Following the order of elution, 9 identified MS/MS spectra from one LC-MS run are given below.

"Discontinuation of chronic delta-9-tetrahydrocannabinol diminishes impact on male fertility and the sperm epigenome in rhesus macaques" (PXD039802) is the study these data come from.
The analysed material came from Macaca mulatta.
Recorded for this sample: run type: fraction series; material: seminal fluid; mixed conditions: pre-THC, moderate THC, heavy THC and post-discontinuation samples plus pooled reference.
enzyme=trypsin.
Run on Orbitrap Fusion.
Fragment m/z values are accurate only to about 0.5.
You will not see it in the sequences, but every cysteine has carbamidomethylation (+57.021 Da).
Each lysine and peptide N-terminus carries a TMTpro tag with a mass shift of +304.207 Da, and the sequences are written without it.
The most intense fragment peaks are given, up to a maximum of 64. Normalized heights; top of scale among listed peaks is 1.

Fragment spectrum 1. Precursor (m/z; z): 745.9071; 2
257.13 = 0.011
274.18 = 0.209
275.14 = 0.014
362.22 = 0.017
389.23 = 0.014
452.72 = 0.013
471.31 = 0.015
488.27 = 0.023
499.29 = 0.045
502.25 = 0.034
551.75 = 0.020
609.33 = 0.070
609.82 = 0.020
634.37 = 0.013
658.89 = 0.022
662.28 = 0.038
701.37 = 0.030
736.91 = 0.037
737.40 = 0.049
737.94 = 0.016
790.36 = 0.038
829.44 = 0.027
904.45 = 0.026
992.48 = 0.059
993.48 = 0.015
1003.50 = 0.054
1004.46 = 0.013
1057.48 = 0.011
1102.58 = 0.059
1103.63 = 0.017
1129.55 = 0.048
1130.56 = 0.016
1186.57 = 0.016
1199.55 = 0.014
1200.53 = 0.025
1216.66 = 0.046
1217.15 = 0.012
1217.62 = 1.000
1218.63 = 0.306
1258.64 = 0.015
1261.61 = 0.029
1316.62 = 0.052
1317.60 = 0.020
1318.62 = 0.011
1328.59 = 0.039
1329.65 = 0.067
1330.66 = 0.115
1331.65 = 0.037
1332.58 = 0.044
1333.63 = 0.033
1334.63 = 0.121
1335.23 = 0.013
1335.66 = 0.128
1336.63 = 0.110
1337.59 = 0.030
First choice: GHYQNVVDVR - 0.99
PTMs: only the fixed ones
Bonds covered: 9 of 9
Assigned peaks: y2 (274.18), b1 (362.22), y3 (389.23), y4 (488.27), b2 (499.29), b6^2+ (502.25), b7^2+ (551.75), b8^2+ (609.33), a3 (634.37), b9^2+ (658.89), b3 (662.28), y6 (701.37), prec-H2O^2+ (736.91), b4 (790.36), y7 (829.44), b5 (904.45), y8 (992.48), y8 13C (993.48), b6 (1003.50), b6 13C (1004.46), b7 (1102.58), b7 13C (1103.63), y9 (1129.55), y9 13C (1130.56), b8-H2O (1199.55), b8-NH3 (1200.53), b8 (1217.62), b8 13C (1218.63), b9 (1316.62), b9 13C (1317.60)

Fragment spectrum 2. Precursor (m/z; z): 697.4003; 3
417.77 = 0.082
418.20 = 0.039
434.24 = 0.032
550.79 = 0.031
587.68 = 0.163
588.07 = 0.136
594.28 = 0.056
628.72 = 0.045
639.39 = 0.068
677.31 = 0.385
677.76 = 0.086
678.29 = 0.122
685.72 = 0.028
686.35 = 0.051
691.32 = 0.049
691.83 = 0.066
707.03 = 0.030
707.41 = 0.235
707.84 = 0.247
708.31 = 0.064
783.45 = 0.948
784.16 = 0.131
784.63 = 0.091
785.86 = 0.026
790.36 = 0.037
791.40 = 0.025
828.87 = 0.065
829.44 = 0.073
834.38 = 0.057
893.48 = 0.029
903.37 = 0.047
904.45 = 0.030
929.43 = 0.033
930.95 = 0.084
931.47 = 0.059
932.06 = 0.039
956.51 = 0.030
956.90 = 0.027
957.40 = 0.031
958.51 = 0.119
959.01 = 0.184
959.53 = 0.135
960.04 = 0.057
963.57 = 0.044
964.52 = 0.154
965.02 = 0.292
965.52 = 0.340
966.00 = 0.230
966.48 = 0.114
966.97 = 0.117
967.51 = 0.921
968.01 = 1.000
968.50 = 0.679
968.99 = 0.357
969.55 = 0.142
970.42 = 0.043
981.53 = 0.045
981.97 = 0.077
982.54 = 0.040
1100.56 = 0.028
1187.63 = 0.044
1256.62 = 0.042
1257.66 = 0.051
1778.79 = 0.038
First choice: EQDLLSHEQKVR - 0.90
PTMs: only the fixed ones
Bonds covered: 8 of 11
Assigned peaks: y4^2+ (417.77), b1 (434.24), y6^2+ (550.79), y7^2+ (594.28), b8^2+ (628.72), b3 (677.31), y9^2+ (707.84), b4 (790.36), y11^2+ (828.87), y4 (834.38), b5 (903.37), b5 13C (904.45), b11^2+ (959.01), y5 (963.57), y6 (1100.56), y7 (1187.63), b8 (1256.62)

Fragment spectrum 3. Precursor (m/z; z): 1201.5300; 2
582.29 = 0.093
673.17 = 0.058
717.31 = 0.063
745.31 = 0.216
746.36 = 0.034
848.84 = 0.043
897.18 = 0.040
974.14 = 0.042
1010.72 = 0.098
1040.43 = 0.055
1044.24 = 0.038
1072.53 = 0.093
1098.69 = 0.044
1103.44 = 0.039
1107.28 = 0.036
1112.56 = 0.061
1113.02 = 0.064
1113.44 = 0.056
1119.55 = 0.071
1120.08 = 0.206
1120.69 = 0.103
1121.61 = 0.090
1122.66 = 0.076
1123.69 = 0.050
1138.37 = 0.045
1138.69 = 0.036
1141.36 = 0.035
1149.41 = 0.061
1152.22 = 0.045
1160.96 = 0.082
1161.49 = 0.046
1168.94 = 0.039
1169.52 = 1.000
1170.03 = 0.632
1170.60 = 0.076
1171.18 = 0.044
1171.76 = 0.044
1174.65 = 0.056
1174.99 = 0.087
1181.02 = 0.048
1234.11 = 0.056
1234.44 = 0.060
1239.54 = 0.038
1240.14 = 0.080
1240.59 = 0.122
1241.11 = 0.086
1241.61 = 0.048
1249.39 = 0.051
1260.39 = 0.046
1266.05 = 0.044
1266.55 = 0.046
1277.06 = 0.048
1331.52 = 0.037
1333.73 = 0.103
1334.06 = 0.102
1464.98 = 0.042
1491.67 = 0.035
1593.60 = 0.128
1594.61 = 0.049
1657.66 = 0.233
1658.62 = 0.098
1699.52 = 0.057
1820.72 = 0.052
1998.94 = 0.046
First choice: NYYPMVQSAFM[+15.9949]EDDESR - 0.90
PTMs: oxidation on M11
Bonds covered: 5 of 16
Assigned peaks: b2 (582.29), a3 (717.31), b3 (745.31), b3 13C (746.36), y7 (897.18), y8 (1044.24), b6 (1072.53), y14 (1657.66), y14 13C (1658.62), y15 (1820.72)

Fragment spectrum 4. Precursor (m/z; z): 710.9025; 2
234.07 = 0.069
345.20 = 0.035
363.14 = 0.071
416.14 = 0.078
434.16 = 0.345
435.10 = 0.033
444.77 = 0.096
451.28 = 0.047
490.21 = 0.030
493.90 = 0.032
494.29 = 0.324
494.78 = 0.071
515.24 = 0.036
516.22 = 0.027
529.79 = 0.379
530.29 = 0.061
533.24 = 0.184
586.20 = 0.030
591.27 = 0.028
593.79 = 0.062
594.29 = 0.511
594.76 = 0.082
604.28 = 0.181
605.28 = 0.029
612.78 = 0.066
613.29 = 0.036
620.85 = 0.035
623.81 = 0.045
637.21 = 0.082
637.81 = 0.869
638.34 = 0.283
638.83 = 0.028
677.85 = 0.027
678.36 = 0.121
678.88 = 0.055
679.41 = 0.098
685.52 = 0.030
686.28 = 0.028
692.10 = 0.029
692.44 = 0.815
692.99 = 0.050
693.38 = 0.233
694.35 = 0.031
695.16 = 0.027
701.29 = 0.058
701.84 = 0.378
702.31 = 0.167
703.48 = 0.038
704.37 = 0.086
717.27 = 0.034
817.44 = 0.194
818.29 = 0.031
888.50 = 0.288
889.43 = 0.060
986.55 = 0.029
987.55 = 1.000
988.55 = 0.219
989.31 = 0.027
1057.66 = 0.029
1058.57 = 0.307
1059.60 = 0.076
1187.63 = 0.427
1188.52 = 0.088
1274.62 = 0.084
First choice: GQTLLAVAESQ - 0.99
PTMs: only the fixed ones
Bonds covered: 9 of 10
Assigned peaks: y2 (234.07), y3 (363.14), y4-H2O (416.14), y4 (434.16), y4 13C (435.10), b2 (490.21), y5-H2O (515.24), y5 (533.24), y6-H2O (586.20), b3 (591.27), y6 (604.28), y6 13C (605.28), prec-H2O^2+ (701.84), b4 (704.37), y7 (717.27), b5 (817.44), b5 13C (818.29), b6 (888.50), b6 13C (889.43), b7 (987.55), b7 13C (988.55), b8 (1058.57), b9 (1187.63), b9 13C (1188.52), b10 (1274.62)

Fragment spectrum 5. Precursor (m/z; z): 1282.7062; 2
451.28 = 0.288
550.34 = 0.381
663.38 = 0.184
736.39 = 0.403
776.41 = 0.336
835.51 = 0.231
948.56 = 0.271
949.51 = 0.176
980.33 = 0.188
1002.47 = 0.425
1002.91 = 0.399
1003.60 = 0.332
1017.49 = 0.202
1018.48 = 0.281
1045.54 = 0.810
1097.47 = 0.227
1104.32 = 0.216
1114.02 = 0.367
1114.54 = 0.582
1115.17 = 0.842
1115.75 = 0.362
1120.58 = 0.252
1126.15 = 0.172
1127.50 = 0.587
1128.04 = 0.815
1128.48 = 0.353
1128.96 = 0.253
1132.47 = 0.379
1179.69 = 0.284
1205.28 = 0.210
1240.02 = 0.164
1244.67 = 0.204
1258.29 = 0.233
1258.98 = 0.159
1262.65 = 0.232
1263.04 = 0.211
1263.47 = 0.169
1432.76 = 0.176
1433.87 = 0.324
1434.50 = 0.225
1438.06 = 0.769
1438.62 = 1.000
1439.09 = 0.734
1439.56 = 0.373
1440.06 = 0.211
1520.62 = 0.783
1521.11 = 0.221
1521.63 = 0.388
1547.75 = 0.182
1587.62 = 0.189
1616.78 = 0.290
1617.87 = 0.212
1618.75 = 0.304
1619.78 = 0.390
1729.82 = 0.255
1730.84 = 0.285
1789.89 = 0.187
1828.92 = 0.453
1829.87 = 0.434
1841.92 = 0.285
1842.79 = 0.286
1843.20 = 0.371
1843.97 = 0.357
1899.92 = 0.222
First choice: DIQDIQDENQLLVADVK - 0.99
PTMs: only the fixed ones
Bonds covered: 9 of 16
Assigned peaks: y1 (451.28), y2 (550.34), y4 (736.39), b4 (776.41), y5 (835.51), y6 (948.56), y6 13C (949.51), b6 (1017.49), b7-H2O (1114.54), b7 (1132.47), y10 (1432.76), y11 (1547.75), b11 (1616.78), b11 13C (1617.87), b12 (1729.82), b12 13C (1730.84), b13 (1828.92), b13 13C (1829.87), b14 (1899.92)

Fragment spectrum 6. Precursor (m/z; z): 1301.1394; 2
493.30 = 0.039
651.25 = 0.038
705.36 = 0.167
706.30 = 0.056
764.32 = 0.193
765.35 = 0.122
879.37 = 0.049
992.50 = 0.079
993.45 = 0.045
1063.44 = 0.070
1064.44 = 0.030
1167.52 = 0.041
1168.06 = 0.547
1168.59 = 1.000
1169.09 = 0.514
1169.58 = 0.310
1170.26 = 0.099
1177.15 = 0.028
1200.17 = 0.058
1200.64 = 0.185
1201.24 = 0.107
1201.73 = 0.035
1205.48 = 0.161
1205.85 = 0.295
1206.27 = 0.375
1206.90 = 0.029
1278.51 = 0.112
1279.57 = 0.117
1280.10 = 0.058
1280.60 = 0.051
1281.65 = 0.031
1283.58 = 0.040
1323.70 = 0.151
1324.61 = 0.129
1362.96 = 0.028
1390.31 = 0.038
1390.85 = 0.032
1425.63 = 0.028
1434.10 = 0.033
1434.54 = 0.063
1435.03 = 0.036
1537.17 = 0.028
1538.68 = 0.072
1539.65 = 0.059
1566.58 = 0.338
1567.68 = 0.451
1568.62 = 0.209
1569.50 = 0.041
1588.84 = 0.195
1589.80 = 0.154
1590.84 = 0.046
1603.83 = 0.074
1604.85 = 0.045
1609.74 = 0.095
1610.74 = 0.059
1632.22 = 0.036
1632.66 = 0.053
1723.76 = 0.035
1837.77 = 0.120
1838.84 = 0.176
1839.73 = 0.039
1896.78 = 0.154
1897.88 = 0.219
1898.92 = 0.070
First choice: STPDGTENGDFLALDLGGTNFR - 0.90
PTMs: only the fixed ones
Bonds covered: 8 of 21
Assigned peaks: b2 (493.30), y6 (651.25), b4 (705.36), b4 13C (706.30), y7 (764.32), y7 13C (765.35), y8 (879.37), y10 (1063.44), y10 13C (1064.44), b10 (1278.51), y12 (1323.70), y12 13C (1324.61), b11 (1425.63), b12 (1538.68), b12 13C (1539.65), y15 or b13 (1609.74), b15 (1837.77), y18 (1896.78), y18 13C (1897.88)

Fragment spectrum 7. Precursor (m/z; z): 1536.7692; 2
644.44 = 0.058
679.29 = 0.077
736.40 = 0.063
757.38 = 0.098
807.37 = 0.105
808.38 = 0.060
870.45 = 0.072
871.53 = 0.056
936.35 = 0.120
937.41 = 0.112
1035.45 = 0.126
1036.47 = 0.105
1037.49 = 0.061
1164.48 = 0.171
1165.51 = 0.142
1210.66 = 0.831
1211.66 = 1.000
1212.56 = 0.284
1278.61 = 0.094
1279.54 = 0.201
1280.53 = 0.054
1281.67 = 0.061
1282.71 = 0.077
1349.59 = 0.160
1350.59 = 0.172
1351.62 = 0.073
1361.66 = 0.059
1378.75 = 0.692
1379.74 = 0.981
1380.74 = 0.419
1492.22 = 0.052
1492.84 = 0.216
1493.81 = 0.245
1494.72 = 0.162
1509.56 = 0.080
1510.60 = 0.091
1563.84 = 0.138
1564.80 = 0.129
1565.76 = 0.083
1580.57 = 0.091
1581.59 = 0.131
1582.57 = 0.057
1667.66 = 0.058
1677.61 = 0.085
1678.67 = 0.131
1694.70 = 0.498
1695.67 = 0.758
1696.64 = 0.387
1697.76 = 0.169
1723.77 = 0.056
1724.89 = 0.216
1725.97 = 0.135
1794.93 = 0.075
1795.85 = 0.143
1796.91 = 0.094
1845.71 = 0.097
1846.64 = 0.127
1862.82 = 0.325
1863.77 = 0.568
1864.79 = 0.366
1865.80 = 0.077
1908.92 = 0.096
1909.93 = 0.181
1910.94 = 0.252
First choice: DCVGAEVENACANPAPGSVILLENLR - 0.99
PTMs: only the fixed ones
Bonds covered: 16 of 25
Assigned peaks: y5 (644.44), b3 (679.29), b4 (736.40), y6 (757.38), b5 (807.37), b5 13C (808.38), y7 (870.45), b6 (936.35), b7 (1035.45), b7 13C (1036.47), b8 (1164.48), b8 13C (1165.51), y11 (1210.66), b9 (1278.61), y12 (1281.67), b10 (1349.59), y13-NH3 (1361.66), y13 (1378.75), y14 (1492.84), y14 13C (1493.81), b11 (1509.56), b11 13C (1510.60), y15 (1563.84), y15 13C (1564.80), b12 (1580.57), b13-NH3 (1677.61), b13 (1694.70), y16 (1723.77), y17 (1794.93), b15-NH3 (1845.71), b15-NH3 13C (1846.64), b15 (1862.82), y18 (1908.92)

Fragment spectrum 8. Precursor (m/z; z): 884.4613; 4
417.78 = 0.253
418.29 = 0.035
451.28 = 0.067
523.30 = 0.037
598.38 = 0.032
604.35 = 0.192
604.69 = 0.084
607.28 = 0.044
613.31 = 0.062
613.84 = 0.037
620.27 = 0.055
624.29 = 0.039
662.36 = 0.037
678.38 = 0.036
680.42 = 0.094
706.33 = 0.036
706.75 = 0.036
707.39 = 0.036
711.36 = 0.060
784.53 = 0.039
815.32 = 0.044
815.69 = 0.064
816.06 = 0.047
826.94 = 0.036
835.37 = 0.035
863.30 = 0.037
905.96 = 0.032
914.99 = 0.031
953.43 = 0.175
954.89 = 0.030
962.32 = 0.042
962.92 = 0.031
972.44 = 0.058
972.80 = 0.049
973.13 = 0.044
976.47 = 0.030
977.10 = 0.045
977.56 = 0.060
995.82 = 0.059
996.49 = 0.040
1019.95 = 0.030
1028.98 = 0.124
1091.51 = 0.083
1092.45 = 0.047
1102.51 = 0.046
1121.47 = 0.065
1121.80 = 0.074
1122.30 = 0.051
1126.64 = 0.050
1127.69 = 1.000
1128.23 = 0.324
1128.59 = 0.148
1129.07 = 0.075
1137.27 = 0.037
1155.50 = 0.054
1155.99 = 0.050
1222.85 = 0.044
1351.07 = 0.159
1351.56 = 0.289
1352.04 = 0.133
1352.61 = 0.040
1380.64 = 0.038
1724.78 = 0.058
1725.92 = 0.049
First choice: AEDGSVIDYELIDQDARDLYDAGVKR - 0.90
PTMs: only the fixed ones
Bonds covered: 11 of 25
Assigned peaks: y5^2+ (417.78), y13^3+ (604.69), y2 (607.28), y8^2+ (613.31), b3 (620.27), y15^3+ (680.42), y3 (706.33), y11^2+ (784.53), y13^2+ (905.96), y22^3+ (953.43), b7 (976.47), b8 (1091.51), b8 13C (1092.45), b18^2+ (1155.50), y18^2+ (1222.85), b21^2+ (1351.56), b13 (1724.78), b13 13C (1725.92)

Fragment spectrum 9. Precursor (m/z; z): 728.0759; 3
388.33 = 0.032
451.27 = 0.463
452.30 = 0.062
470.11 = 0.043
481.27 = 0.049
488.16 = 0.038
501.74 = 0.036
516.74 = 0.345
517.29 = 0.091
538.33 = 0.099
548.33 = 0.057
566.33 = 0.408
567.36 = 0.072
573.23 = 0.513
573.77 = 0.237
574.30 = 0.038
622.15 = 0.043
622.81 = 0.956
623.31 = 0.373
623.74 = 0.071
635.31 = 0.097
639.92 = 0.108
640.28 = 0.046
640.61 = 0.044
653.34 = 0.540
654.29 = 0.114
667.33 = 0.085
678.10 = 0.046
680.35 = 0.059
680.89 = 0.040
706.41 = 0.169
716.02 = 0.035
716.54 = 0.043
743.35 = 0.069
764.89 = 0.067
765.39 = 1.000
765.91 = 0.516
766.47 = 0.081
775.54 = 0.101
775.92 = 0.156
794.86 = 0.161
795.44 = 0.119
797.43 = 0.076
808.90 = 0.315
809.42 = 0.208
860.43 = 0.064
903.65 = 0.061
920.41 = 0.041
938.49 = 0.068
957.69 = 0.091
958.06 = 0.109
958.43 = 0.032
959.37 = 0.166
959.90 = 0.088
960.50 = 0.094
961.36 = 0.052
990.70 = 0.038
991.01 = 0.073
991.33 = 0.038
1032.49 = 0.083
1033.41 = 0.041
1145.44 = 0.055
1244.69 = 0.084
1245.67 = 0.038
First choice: DLADELALVDVASDK - 0.99
PTMs: only the fixed ones
Bonds covered: 7 of 14
Protein match: L-lactate dehydrogenase (LDHC, F6R1L3)
Assigned peaks: y1 (451.27), y1 13C (452.30), b7^2+ (516.74), y2-H2O (548.33), y2 (566.33), y2 13C (567.36), b8^2+ (573.23), b9^2+ (622.81), y3-H2O (635.31), y3 (653.34), y3 13C (654.29), b10^2+ (680.35), y4-H2O (706.41), b12^2+ (765.39), b13^2+ (808.90), y6-H2O (920.41), y6 (938.49), b7 (1032.49), b7 13C (1033.41), b9 (1244.69), b9 13C (1245.67)